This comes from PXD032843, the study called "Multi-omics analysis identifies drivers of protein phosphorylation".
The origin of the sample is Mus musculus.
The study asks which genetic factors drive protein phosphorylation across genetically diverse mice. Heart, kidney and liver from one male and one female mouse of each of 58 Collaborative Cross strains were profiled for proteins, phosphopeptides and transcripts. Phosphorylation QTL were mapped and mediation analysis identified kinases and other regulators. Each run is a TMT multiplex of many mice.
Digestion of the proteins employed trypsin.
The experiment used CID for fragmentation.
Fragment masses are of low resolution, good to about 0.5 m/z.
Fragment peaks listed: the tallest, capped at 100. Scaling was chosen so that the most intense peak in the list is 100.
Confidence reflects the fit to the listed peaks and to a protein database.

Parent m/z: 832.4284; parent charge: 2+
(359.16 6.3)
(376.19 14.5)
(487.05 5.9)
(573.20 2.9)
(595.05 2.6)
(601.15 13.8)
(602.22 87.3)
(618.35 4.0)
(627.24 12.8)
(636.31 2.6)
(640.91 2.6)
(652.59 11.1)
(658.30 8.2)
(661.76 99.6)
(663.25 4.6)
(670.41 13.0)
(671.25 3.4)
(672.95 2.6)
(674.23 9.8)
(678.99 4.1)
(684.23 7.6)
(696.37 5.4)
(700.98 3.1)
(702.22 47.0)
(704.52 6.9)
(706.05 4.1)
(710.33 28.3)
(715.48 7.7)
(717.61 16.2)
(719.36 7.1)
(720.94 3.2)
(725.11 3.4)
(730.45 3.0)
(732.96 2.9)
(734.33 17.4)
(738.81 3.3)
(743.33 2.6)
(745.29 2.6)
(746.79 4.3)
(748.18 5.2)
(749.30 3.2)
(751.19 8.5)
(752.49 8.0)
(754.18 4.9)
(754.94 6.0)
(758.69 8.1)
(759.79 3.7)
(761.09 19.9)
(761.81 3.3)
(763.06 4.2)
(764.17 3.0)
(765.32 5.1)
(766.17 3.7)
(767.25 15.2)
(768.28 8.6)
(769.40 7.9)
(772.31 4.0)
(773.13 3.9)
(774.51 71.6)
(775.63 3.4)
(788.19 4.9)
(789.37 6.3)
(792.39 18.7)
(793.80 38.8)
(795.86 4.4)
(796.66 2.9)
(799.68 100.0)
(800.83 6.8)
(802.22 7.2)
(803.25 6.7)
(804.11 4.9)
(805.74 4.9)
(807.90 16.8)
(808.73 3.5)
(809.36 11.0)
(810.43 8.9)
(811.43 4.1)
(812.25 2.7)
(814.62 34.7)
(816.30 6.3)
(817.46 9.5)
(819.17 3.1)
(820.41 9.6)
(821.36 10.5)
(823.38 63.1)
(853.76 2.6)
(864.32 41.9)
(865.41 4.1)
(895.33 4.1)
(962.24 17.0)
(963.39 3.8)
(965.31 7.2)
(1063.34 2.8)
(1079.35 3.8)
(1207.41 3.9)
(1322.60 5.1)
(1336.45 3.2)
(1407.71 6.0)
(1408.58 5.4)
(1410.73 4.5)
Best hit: (tmt)-EQNTPPK(tmt)S(ph)PQ
Probability correct: 0.99
Modified residues: a TMT 6/10/11-plex tag on the N-terminus, a TMT 6/10/11-plex tag on K7 and phosphorylation on S8
Monoisotopic mass: 1662.8384 Da
Mass error: +2.3 ppm
Share of listed intensity explained: 35%
Cleavages seen: 5 of 9
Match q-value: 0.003
Organism: Mus musculus
Neutral mass: 1662.842 Da
Explained peaks:
661.76 → b8-H3PO4++
823.38 → parent-H2O++
702.22 → b4+
864.32 → y6-H3PO4+
710.33 → b9-H3PO4++
962.24 → y6+
767.25 → y5-H3PO4+
601.15 → b3+
670.41 → y4-H3PO4+
627.24 → b7++
674.23 → a4+
751.19 → y4-NH3+
684.23 → b4-H2O+
965.31 → y7-H3PO4+
359.16 → b1+
487.05 → b2+
1322.60 → b8-H3PO4+
1207.41 → y9-H3PO4+
963.39 → y6+ isotope
1079.35 → y8-H3PO4+
671.25 → y4-H3PO4+ isotope
573.20 → a3+
1063.34 → y7+